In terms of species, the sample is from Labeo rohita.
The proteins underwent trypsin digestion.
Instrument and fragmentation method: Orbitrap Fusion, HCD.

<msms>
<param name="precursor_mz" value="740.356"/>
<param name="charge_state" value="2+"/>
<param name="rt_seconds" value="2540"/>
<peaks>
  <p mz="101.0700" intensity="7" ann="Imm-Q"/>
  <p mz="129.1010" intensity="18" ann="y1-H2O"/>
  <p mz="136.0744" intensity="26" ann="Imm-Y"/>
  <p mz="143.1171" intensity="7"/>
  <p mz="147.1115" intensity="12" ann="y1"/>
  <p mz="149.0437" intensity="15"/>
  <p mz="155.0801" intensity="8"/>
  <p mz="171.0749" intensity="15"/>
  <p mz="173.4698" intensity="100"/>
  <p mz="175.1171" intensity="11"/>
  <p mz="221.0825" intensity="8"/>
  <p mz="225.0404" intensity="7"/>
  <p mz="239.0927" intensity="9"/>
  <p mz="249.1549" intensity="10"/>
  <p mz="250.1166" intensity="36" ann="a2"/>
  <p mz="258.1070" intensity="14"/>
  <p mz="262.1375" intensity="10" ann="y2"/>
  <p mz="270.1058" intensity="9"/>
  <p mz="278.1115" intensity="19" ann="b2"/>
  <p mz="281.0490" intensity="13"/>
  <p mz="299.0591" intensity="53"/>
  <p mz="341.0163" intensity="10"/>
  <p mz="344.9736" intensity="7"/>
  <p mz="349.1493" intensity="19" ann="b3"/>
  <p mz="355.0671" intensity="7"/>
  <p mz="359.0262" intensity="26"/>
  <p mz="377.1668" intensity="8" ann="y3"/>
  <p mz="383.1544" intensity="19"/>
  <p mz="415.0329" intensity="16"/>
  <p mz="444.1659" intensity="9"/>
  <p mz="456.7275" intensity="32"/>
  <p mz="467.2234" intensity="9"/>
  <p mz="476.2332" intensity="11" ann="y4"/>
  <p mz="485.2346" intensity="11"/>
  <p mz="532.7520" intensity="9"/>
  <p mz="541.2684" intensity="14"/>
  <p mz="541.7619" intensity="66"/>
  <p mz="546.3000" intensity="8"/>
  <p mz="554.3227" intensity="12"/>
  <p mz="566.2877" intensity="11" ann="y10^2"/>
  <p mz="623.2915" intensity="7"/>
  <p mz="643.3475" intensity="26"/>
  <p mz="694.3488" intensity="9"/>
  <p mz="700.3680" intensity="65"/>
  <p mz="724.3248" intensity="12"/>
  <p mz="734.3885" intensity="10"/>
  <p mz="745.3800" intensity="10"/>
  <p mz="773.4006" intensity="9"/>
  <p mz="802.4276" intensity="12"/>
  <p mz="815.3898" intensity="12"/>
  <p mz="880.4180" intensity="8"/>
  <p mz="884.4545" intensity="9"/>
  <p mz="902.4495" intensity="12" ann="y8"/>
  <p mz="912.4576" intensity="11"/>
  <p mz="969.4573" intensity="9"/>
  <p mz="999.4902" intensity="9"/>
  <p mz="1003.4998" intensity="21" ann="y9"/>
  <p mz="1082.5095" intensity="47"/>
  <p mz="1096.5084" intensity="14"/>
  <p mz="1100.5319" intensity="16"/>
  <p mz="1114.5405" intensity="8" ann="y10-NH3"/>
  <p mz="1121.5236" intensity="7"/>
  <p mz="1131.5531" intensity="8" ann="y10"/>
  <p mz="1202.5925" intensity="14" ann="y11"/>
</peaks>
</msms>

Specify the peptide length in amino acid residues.
Its length is 13 residues.

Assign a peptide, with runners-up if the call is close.
NYAQTGQQIVDDK (99%)